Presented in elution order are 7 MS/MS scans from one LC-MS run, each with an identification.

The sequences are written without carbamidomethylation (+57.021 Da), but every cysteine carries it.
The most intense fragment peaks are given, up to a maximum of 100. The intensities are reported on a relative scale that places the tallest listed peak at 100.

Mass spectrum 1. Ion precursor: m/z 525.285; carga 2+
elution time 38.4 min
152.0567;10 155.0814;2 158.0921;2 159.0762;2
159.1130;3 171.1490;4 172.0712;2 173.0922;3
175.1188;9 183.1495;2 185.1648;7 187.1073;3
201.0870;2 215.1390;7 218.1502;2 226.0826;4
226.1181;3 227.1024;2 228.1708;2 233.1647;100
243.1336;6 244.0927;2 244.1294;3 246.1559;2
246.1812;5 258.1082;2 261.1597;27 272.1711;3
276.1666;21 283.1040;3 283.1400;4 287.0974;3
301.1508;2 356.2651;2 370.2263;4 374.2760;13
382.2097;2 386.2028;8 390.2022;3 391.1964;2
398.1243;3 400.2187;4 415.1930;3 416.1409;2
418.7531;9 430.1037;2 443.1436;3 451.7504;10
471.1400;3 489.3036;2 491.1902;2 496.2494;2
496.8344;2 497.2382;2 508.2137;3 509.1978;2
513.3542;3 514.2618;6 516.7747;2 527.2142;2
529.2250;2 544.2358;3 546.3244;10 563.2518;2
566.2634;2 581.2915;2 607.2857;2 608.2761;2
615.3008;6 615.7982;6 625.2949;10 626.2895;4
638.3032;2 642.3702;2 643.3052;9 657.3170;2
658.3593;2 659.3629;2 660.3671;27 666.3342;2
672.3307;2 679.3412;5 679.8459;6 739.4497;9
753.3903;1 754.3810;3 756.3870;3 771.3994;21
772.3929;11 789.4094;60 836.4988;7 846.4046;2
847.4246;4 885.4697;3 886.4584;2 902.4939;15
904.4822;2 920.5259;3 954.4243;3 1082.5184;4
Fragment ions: 246.18 is y2, 374.28 is y3, 489.30 is y4, 546.32 is y5, 660.37 is y6, 789.41 is y7, 902.49 is y8, 451.75 is y8^2+, 261.16 is b2, 390.20 is b3, 228.17 is y2-H2O, 356.27 is y3-H2O, 771.40 is y7-H2O, 386.20 is y7-H2O^2+, 885.47 is y8-NH3, 544.24 is b5-NH3, 233.16 is a2, 516.77 is prec-NH3^2+, 172.07 is int NG, 215.14 is int LE-CO, 226.08 is int EN-H2O, 243.13 is int LE, 244.09 is int EN, 244.13 is int DK, 287.10 is int NGD, 301.15 is int GDK, 400.22 is int GDKV, 415.19 is int NGDK, 416.14 is int ENGD
Putative peptide: FLENGDKVK, probability 99%

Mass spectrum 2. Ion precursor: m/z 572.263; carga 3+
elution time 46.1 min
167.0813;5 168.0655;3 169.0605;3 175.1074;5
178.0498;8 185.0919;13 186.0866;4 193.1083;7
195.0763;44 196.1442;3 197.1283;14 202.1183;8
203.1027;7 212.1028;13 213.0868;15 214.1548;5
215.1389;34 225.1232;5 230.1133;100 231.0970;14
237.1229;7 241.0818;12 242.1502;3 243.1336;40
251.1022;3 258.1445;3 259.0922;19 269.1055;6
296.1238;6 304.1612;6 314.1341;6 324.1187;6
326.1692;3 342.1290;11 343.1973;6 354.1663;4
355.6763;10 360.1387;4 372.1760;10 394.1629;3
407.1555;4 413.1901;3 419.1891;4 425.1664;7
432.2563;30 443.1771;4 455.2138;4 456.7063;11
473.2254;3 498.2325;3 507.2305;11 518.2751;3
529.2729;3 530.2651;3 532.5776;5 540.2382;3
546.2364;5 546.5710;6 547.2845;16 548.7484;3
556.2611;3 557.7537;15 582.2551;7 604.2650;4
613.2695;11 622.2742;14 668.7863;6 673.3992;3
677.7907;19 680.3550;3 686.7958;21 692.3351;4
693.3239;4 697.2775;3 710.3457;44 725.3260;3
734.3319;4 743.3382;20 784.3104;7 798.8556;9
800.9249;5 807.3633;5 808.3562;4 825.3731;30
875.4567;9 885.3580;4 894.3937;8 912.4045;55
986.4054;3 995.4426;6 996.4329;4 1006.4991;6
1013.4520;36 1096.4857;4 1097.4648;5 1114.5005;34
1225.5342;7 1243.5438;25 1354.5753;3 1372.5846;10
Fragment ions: 432.26 is y3, 547.28 is y4, 710.35 is y5, 355.68 is y5^2+, 825.37 is y6, 413.19 is y6^2+, 912.40 is y7, 456.71 is y7^2+, 1013.45 is y8, 507.23 is y8^2+, 1114.50 is y9, 557.75 is y9^2+, 1243.54 is y10, 622.27 is y10^2+, 1372.58 is y11, 686.80 is y11^2+, 743.34 is y12^2+, 807.36 is y13^2+, 230.11 is b2, 343.20 is b3, 258.14 is y2-H2O, 529.27 is y4-H2O, 692.34 is y5-H2O, 693.32 is y5-NH3, 894.39 is y7-H2O, 995.44 is y8-H2O, 996.43 is y8-NH3, 1096.49 is y9-H2O, 1097.46 is y9-NH3, 548.75 is y9-H2O^2+, 1225.53 is y10-H2O, 613.27 is y10-H2O^2+, 1354.58 is y11-H2O, 677.79 is y11-H2O^2+, 734.33 is y12-H2O^2+, 798.86 is y13-NH3^2+, 212.10 is b2-H2O, 213.09 is b2-NH3, 326.17 is b3-NH3, 455.21 is b4-NH3, 202.12 is a2, 175.11 is int TT-CO, 185.09 is int TT-H2O, 203.10 is int TT, 214.15 is int QI-CO, 215.14 is int IE-CO, 225.12 is int IE-H2O, 231.10 is int ET, 241.08 is int EE-H2O, 242.15 is int QI, 243.13 is int IE, 259.09 is int EE, 342.13 is int EET-H2O, 354.17 is int IEE-H2O, 360.14 is int EET, 372.18 is int IEE, 473.23 is int IEET
Putative peptide: TQIEETTSDYDREK, probability 99%

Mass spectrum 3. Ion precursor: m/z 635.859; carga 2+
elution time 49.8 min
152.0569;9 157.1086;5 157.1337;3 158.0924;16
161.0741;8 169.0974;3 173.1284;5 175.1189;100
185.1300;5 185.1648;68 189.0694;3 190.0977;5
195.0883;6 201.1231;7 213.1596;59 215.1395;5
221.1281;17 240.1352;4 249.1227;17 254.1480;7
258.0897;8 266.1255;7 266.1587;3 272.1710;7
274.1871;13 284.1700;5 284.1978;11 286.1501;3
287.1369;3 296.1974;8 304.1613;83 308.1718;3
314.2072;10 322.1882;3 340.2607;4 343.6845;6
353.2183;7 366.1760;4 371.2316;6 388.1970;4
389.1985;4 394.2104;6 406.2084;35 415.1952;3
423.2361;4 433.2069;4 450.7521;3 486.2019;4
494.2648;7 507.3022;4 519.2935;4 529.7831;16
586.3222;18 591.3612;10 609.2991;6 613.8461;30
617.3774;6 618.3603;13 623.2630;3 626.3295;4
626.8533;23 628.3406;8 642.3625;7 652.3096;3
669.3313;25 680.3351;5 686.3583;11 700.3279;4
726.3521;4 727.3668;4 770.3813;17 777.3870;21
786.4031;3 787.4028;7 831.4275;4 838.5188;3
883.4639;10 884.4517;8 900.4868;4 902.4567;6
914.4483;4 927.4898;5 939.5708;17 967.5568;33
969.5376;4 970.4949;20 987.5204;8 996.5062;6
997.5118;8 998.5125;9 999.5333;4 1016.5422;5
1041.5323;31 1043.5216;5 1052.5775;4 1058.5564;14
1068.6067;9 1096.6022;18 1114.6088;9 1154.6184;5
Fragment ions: 175.12 is y1, 304.16 is y2, 433.21 is y3, 686.36 is y5, 343.68 is y5^2+, 787.40 is y6, 394.21 is y6^2+, 900.49 is y7, 450.75 is y7^2+, 987.52 is y8, 494.26 is y8^2+, 1058.56 is y9, 529.78 is y9^2+, 586.32 is y10^2+, 213.16 is b2, 284.20 is b3, 371.23 is b4, 838.52 is b8, 967.56 is b9, 1096.60 is b10, 157.11 is y1-H2O, 158.09 is y1-NH3, 286.15 is y2-H2O, 287.14 is y2-NH3, 415.20 is y3-H2O, 669.33 is y5-NH3, 770.38 is y6-NH3, 883.46 is y7-NH3, 970.49 is y8-NH3, 1041.53 is y9-NH3, 1154.62 is y10-NH3, 353.22 is b4-H2O, 185.16 is a2, 1068.61 is a10, 626.85 is prec-H2O^2+, 157.13 is int LA-CO, 173.13 is int SL-CO, 185.13 is int LA, 201.12 is int SL, 215.14 is int LT
Putative peptide: VLASLTPREER, probability 99%

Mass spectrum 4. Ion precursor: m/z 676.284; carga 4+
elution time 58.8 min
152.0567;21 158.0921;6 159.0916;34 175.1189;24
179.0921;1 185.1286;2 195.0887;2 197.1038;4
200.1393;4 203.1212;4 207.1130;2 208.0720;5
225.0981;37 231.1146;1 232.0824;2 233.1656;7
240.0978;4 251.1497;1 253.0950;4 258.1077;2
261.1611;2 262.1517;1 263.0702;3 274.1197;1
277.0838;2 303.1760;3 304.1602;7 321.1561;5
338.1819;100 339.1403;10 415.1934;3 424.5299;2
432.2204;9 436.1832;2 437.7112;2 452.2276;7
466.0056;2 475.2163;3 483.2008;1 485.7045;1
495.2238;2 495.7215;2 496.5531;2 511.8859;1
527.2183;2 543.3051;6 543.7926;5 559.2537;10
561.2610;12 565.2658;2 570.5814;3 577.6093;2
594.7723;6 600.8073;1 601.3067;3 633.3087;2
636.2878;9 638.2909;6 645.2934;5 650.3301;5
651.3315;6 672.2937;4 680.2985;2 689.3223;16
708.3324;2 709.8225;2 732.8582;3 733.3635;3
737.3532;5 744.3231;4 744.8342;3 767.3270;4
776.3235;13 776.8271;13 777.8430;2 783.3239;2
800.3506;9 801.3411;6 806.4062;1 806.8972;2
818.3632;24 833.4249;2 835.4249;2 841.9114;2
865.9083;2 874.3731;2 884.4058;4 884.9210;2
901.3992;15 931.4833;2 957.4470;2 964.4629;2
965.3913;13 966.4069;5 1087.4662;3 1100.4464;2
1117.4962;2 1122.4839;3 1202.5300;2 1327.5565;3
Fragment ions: 175.12 is y1, 304.16 is y2, 432.22 is y3, 561.26 is y4, 689.32 is y5, 818.36 is y6, 965.39 is y7, 483.20 is y7^2+, 225.10 is b2, 339.14 is b3, 452.23 is b4, 638.29 is b6, 737.35 is b7, 437.71 is b8^2+, 495.22 is b9^2+, 1117.50 is b11, 559.25 is b11^2+, 594.77 is b12^2+, 645.29 is b13^2+, 776.32 is b15^2+, 158.09 is y1-NH3, 415.19 is y3-NH3, 672.29 is y5-NH3, 800.35 is y6-H2O, 801.34 is y6-NH3, 901.40 is y7-CH4SO, 636.29 is b13-H2O^2+, 767.33 is b15-H2O^2+, 197.10 is a2, 240.10 is int EQ-H2O, 253.10 is int HD, 258.11 is int EQ, 263.07 is int M[+15.9949]D, 277.08 is int M[+15.9949]E, 159.09 is Imm-W, 495.72 is b9^2+ 13C, 776.83 is b15^2+ 13C
Putative peptide: SHNIGEVHDGAATM[+15.9949]DWM[+15.9949]EQEQER, probability 99%

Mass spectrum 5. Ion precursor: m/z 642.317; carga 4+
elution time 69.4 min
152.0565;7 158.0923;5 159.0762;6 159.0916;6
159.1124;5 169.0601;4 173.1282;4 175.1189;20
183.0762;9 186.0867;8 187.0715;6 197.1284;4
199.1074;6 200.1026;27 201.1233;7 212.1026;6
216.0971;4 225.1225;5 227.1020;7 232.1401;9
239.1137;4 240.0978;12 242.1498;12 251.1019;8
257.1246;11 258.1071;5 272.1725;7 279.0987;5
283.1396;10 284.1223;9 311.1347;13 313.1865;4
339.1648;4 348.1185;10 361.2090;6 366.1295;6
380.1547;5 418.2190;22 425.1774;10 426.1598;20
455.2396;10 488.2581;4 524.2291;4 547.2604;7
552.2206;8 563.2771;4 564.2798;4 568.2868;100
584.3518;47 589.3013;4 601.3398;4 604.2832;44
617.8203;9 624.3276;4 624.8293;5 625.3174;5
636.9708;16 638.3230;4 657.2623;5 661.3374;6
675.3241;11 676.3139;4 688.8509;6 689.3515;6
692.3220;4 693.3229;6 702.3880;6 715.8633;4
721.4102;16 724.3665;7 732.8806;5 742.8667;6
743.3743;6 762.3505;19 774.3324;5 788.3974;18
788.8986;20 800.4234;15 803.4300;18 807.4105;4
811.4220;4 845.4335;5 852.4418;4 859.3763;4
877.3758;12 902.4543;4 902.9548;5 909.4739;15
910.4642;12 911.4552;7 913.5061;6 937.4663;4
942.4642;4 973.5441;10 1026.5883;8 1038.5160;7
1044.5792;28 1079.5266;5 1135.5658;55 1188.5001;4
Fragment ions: 175.12 is y1, 232.14 is y2, 418.22 is y3, 547.26 is y4, 604.28 is y5, 675.32 is y6, 762.35 is y7, 877.38 is y8, 200.10 is b2, 942.46 is b9, 1079.53 is b10, 638.32 is b12^2+, 688.85 is b13^2+, 724.37 is b14^2+, 788.40 is b15^2+, 902.45 is b17^2+, 158.09 is y1-NH3, 859.38 is y8-H2O, 183.08 is b2-NH3, 216.10 is int SAG, 240.10 is int EGA-H2O, 258.11 is int EGA, 313.19 is int AQL, 159.09 is Imm-W, 689.35 is b13^2+ 13C, 788.90 is b15^2+ 13C, 902.95 is b17^2+ 13C
Putative peptide: AQVTEEGARHPVTAQLDSAGEWGR selected as M+1, probability 90%
Further peaks fit a co-eluting peptide: QGAADYSVPEGMHPNVVR [z=3] - 186.09 is b2, 257.12 is b3, 584.35 is y5, 721.41 is y6, 909.47 is y8, 1038.52 is y9, 1135.57 is y10

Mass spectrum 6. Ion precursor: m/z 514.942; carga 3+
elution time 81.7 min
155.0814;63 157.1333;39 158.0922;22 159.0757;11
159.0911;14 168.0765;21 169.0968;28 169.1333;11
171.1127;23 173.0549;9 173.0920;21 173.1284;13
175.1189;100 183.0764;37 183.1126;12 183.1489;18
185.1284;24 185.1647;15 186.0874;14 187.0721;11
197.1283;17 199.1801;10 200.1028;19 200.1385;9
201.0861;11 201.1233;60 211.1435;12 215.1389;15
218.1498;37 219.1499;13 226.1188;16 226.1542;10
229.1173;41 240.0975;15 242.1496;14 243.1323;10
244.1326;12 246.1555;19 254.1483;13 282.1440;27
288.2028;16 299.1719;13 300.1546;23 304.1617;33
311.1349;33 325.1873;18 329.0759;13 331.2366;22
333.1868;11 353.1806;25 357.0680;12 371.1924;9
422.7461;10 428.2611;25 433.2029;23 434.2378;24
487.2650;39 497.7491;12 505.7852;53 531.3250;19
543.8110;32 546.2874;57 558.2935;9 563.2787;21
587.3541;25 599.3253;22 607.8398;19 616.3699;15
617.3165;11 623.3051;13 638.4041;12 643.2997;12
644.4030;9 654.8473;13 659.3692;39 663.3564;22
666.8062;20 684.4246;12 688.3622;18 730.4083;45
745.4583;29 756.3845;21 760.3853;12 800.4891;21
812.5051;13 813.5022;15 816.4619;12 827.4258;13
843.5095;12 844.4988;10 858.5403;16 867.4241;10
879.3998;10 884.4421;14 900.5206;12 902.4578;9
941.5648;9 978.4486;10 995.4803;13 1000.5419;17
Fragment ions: 218.15 is y2, 331.24 is y3, 844.50 is y7, 422.75 is y7^2+, 487.27 is y8^2+, 543.81 is y9^2+, 607.84 is y10^2+, 201.09 is b2, 200.14 is y2-H2O, 201.12 is y2-NH3, 599.33 is y10-NH3^2+, 663.36 is y11-NH3^2+, 183.08 is b2-H2O, 311.13 is b3-H2O, 173.09 is a2
Putative peptide: EAQQIERLEDLAK, probability 99%
Further peaks fit a co-eluting peptide: QGLALLEER [z=2] - 175.12 is y1, 186.09 is b2, 299.17 is b3, 304.16 is y2, 433.20 is y3, 546.29 is y4, 659.37 is y5, 730.41 is y6

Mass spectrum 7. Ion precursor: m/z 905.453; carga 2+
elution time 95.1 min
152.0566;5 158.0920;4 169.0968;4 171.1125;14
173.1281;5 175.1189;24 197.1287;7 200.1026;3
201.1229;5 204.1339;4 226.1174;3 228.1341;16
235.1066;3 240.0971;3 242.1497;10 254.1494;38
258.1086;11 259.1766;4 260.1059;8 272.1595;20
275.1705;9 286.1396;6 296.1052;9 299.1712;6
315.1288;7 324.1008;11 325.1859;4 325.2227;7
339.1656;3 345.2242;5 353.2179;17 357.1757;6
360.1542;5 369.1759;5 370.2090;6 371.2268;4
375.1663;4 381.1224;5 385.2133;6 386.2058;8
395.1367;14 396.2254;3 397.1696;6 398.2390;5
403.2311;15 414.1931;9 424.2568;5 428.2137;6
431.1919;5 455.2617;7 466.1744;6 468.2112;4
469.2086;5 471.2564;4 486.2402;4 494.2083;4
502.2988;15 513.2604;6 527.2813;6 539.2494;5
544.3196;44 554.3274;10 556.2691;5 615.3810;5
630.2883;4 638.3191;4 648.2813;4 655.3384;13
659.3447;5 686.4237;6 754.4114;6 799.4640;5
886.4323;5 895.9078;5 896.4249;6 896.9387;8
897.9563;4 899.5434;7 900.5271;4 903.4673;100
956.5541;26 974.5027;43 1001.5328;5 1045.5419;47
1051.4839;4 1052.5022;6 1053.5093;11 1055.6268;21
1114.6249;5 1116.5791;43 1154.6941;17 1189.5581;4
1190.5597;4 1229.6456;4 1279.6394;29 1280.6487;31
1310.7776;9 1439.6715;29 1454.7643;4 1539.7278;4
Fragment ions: 175.12 is y1, 345.22 is y3, 544.32 is y5, 659.34 is y6, 903.47 is y8, 974.50 is y9, 1045.54 is y10, 1116.58 is y11, 1279.64 is y12, 1439.67 is y13, 171.11 is b2, 272.16 is b3, 371.23 is b4, 158.09 is y1-NH3, 886.43 is y8-NH3, 254.15 is b3-H2O, 353.22 is b4-H2O, 896.94 is prec-NH3^2+, 169.10 is int AP, 173.13 is int TV-CO, 200.10 is int AQ, 201.12 is int TV, 235.11 is int YA, 260.11 is int VC, 296.11 is int CY-CO, 299.17 is int QAV, 315.13 is int DAQ, 324.10 is int CY, 360.15 is int PFD, 395.14 is int CYA, 431.19 is int APFD, 466.17 is int CYAA, 494.21 is int VCYA, 630.29 is int PFDAQA, 1280.65 is y12 13C
Putative peptide: GLTVCYAAAPFDAQAVR, probability 99%
Further peaks fit a co-eluting peptide: AAVQEGVVVGGGVALVQAGK [z=2] - 204.13 is y2, 242.15 is b3, 275.17 is y3, 370.21 is b4, 403.23 is y4, 502.30 is y5, 556.27 is b6, 615.38 is y6, 655.34 is b7, 754.41 is b8, 956.55 is y11, 1154.69 is y13, 1310.78 is y15

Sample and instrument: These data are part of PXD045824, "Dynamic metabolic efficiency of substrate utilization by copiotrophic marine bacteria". Species listed for the study: Alteromonas macleodii and Ruegeria pomeroyi DSS-3. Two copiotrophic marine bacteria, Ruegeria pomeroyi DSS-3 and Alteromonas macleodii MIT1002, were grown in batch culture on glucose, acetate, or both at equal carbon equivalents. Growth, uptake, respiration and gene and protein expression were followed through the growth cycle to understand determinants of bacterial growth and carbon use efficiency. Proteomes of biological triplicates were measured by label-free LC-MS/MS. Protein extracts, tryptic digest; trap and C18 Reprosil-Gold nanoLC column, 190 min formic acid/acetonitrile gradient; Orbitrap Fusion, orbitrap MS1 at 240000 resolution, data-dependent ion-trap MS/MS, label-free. Conditions of this sample: strain: DSS-3; material: cells; medium: glucose + acetate. Proteolytic enzyme: trypsin. Measurements were performed with Orbitrap Fusion as the instrument.